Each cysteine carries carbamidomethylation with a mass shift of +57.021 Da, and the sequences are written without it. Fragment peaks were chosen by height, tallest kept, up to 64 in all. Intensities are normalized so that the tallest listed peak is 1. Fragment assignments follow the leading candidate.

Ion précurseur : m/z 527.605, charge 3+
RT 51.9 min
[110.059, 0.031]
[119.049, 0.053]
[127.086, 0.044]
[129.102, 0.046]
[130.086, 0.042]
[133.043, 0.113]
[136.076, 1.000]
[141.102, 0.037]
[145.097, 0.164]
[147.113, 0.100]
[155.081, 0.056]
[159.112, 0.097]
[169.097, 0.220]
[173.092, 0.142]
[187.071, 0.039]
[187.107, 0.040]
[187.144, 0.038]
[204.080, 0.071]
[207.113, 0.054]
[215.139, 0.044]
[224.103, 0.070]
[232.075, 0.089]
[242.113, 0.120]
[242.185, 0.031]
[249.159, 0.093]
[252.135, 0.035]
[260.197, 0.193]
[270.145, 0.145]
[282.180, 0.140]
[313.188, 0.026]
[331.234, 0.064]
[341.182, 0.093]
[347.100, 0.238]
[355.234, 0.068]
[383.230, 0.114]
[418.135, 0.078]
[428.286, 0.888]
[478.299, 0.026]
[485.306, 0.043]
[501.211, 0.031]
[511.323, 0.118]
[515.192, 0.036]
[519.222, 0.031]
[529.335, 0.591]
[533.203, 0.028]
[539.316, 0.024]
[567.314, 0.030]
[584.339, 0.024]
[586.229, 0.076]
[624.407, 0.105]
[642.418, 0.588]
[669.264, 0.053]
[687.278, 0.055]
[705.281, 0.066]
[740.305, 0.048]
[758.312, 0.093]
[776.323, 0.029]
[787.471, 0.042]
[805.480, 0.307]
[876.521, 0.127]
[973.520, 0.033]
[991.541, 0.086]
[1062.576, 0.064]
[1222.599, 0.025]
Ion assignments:
  147.11 y1 +K
  260.20 y2 +I
  331.23 y3 +A
  428.29 y4 +P
  529.34 y5 +T
  642.42 y6 +L
  805.48 y7 +Y
  876.52 y8 +A
  991.54 y9 +D
  1062.58 y10 +A
  173.09 b2 +AT
  519.22 b5 +SVC
  705.28 b7 +AD
  776.32 b8 +A
  129.10 y1-H2O
  130.09 y1-NH3
  242.19 y2-H2O
  511.32 y5-H2O
  624.41 y6-H2O
  787.47 y7-H2O
  155.08 b2-H2O
  242.11 b3-H2O
  341.18 b4-H2O
  501.21 b5-H2O
  687.28 b7-H2O
  758.31 b8-H2O
  145.10 a2
  141.10 PA-CO internal
  159.11 SV-CO internal
  169.10 PA internal
  187.07 AD internal
  187.11 SV internal
  187.14 LT-CO internal
  204.08 CA-CO internal
  215.14 LT internal
  232.08 CA internal
  252.14 TPA-H2O internal
  270.15 TPA internal
  282.18 PAI internal
  347.10 CAD internal
  383.23 LTPA internal
  418.14 CADA internal
  133.04 immonium C(cam)
  136.08 immonium Y
Interpretation: ATSVCADAYLTPAIK (firm, 99%)
PTMs: only the fixed ones
Formula: C69H113N17O23S
Share of listed intensity explained: 88%
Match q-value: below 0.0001
From protein: 5-oxoprolinase (SMACR_03136, A0A8S8ZXX1)
Position in protein: 251-265
Measured neutral mass: 1579.793 Da
Residues whose order the peaks leave open: A1-T2, S3-C5

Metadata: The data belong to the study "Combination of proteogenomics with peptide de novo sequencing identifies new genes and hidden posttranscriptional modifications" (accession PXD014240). The sample derives from Sordaria macrospora. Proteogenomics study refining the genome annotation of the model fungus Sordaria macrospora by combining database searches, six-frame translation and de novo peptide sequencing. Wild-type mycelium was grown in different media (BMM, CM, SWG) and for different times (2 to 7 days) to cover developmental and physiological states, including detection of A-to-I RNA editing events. Sample details: strain: R19027 (wild type); genotype: wild type; genome: PRJNA391581; material: mycelium; time: 7 days; medium: BMM liquid medium; method: trypsin digestion, pH 8. The sample was digested using trypsin.